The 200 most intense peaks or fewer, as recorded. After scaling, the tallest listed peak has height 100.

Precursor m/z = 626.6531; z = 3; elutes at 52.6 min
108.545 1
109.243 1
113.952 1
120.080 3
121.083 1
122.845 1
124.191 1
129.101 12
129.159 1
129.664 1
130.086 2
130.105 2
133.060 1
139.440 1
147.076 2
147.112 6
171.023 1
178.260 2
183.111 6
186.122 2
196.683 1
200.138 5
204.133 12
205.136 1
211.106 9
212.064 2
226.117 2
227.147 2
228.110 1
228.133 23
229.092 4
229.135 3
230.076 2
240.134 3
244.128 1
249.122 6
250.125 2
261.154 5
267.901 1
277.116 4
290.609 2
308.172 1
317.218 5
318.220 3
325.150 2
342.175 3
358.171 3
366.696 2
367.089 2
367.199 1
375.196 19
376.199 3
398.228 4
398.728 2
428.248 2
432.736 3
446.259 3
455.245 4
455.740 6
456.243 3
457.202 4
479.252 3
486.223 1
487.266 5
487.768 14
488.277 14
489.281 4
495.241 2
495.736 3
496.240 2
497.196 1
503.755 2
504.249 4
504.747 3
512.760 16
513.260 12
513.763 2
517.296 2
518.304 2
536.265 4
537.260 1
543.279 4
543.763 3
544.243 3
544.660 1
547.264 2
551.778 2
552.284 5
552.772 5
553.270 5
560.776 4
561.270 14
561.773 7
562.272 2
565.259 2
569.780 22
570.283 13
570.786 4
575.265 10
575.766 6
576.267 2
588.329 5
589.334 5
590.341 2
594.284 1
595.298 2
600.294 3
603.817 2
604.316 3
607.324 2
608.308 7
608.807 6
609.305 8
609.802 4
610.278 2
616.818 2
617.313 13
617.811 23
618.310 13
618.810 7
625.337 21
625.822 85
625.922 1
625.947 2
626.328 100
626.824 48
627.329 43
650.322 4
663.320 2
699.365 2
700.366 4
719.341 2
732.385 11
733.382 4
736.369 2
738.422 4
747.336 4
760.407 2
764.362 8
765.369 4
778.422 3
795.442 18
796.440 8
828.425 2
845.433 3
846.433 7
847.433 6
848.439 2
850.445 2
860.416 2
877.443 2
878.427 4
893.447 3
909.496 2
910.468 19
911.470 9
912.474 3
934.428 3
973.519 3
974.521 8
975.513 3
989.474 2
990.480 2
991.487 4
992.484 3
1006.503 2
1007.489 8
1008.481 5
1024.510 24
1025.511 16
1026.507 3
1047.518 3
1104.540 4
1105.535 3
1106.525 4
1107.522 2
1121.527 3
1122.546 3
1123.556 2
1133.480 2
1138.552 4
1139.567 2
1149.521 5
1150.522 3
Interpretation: KN(+0.98)ALPSSTSTSAPVSSTNK [favoured, 70%] or something else [outside chance, 30%]
Fragment matches: y_1 = 147.112 | y_2 = 261.154 | y_5 = 536.265 | y_7 = 732.385 | y_7²⁺ = 366.696 | b_2 = 244.128 | b_4 = 428.248 | b_7 = 699.365 | y_1-H2O = 129.101 | y_1-NH3 = 130.086 | b_2-H2O = 226.117 | b_6-NH3 = 595.298 | y_7²⁺ isotope = 367.199 | y_7 isotope = 733.382

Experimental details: Sample conditions: organism: Saccharomyces cerevisiae. The peptides result from digestion with trypsin. The technique used to fragment the peptides was HCD.